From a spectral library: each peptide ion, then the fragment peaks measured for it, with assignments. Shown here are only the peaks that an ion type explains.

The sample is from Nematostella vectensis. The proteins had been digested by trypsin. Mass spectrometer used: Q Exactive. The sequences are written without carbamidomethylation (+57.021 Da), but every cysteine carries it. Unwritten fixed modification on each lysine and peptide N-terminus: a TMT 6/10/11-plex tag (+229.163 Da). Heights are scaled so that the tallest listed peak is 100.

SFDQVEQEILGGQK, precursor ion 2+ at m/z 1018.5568
120.081 (4.2) Imm-F
230.169 (100.0) tag ion
240.097 (2.8) internal-EQ-H2O
258.108 (4.2) internal-EQ
289.206 (10.7) a(1)
317.201 (27.0) b(1)
376.274 (43.8) y(1)
436.275 (7.5) a(2)
464.269 (10.8) b(2)
504.332 (10.9) y(2)
561.353 (22.8) y(3)
579.295 (94.4) b(3)
618.375 (53.5) y(4)
679.358 (7.5) a(4)
707.353 (39.2) b(4)
731.459 (38.2) y(5)
778.427 (9.8) a(5)
806.421 (23.6) b(5)
844.542 (15.7) y(6)
907.468 (3.2) a(6)
935.464 (22.1) b(6)
973.584 (10.7) y(7)
1063.523 (10.3) b(7)
1084.626 (4.1) y(8)-NH3
1101.642 (7.5) y(8)
1164.567 (3.6) a(8)
1192.565 (23.7) b(8)
1230.685 (10.1) y(9)
1305.648 (12.1) b(9)
1329.753 (3.9) y(10)
1418.725 (4.8) b(10)
1440.794 (6.1) y(11)-NH3
1457.814 (5.0) y(11)
Match confidence: 0.99

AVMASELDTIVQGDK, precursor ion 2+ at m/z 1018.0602
230.169 (100.0) tag ion
273.211 (21.1) a(1)
301.206 (65.3) b(1)
330.165 (2.9) internal-SEL
372.279 (17.1) a(2)
376.274 (87.6) y(1)
400.274 (60.1) b(2)
491.301 (9.7) y(2)
503.320 (5.0) a(3)
531.315 (44.6) b(3)
548.322 (31.9) y(3)
574.356 (4.1) a(4)
602.351 (32.2) b(4)
658.371 (3.1) y(4)-H2O
659.354 (7.6) y(4)-NH3
671.374 (2.7) b(5)-H2O
676.380 (31.4) y(4)
689.383 (17.5) b(5)
775.448 (28.7) y(5)
790.430 (5.6) a(6)
800.413 (4.1) b(6)-H2O
818.425 (30.3) b(6)
888.532 (8.5) y(6)
931.508 (14.1) b(7)
972.556 (2.4) y(7)-NH3
989.579 (19.2) y(7)
1046.534 (27.9) b(8)
1104.608 (9.7) y(8)
1129.568 (6.4) b(9)-H2O
1147.584 (15.6) b(9)
1217.688 (7.1) y(9)
1242.660 (5.9) b(10)-H2O
1260.666 (5.8) b(10)
1346.738 (3.5) y(10)
1359.739 (7.9) b(11)
1433.761 (8.3) y(11)
1504.798 (5.9) y(12)
1635.841 (3.6) y(13)
Match confidence: 0.99